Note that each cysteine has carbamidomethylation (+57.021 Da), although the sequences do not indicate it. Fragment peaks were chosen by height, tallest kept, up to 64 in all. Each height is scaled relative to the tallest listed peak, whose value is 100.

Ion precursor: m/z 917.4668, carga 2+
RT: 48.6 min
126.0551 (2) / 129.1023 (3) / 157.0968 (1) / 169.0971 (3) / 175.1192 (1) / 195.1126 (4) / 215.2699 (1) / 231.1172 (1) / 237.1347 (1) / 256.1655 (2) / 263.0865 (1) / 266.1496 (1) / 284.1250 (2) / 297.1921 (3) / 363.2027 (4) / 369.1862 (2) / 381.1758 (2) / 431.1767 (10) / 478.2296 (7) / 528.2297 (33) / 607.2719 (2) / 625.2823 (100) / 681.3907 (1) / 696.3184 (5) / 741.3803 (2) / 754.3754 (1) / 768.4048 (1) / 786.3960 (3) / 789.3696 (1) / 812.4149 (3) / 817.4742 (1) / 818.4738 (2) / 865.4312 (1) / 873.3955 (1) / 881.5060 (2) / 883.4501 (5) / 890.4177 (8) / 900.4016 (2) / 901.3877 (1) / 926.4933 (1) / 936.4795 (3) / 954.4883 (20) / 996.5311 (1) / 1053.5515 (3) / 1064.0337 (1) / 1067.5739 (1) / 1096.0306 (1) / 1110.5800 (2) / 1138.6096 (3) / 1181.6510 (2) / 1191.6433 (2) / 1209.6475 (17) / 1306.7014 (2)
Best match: GVVPAKETVDAAAPPPADE
Confidence: 0.99
Formula: C80H128N20O29 | Monoisotopic mass: 1832.9156 Da | Precursor mass error: +1.9 ppm | Backbone bonds with an ion: 11 of 18 | Organism: Ectocarpus siliculosus | Neutral mass: 1832.919 Da
Peak assignments: 129.10 a2, 157.10 b2, 169.10 internal PA, 195.11 internal PP, 256.17 b3, 263.09 y2, 266.15 internal APP, 284.13 internal PAD, 297.19 internal PAK, 363.20 internal APPP, 381.18 internal PPAD, 431.18 y4, 478.23 internal PPPAD, 528.23 y5, 607.27 y6-H2O, 625.28 y6, 681.39 b7, 696.32 y7, 881.51 b9, 996.53 b10, 1067.57 b11, 1138.61 b12, 1181.65 a13, 1191.64 b13-H2O, 1209.65 b13, 1306.70 b14

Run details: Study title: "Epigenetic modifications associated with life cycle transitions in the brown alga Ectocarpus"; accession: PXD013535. Taxon: Ectocarpus siliculosus. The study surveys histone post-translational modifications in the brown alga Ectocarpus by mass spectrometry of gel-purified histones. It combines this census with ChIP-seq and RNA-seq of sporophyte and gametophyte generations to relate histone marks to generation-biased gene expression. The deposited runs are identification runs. The sample: strain: Ec32; material: histones from isolated nuclei; extract: acid-extracted histones, SDS-PAGE gel band, protease digest. Digest: trypsin. Mass spectrometer Q Exactive HF-X, fragmentation HCD.